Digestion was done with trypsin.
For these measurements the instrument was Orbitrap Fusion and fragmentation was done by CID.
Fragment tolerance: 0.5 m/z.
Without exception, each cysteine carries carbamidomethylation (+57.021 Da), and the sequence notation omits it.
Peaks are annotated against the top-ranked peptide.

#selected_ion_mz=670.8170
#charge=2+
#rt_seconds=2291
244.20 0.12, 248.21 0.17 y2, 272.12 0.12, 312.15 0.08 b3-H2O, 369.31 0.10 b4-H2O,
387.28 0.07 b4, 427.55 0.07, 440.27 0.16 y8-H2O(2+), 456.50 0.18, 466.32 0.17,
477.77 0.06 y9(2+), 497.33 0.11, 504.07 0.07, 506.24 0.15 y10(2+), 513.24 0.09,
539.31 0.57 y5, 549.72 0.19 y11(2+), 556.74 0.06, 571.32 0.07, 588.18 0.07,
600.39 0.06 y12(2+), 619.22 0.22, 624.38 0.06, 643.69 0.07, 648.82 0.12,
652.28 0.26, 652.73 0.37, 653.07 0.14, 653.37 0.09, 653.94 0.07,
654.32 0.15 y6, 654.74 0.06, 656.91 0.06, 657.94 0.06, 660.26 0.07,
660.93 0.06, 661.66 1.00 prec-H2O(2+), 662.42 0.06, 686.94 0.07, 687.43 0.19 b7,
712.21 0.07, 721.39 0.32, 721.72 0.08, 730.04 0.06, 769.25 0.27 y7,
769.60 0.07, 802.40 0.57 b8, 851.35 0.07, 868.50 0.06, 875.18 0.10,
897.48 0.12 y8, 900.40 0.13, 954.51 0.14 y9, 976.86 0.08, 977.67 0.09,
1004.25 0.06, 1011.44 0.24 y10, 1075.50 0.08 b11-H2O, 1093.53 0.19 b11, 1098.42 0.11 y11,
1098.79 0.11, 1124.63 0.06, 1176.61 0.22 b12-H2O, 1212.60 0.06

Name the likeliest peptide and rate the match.
1. (fo)-ITSGGKDDGYATK [fairly confident]

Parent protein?
PS II complex 12 kDa extrinsic protein (AB1Y20_004426, A0AB34IW75), residues 146 to 158.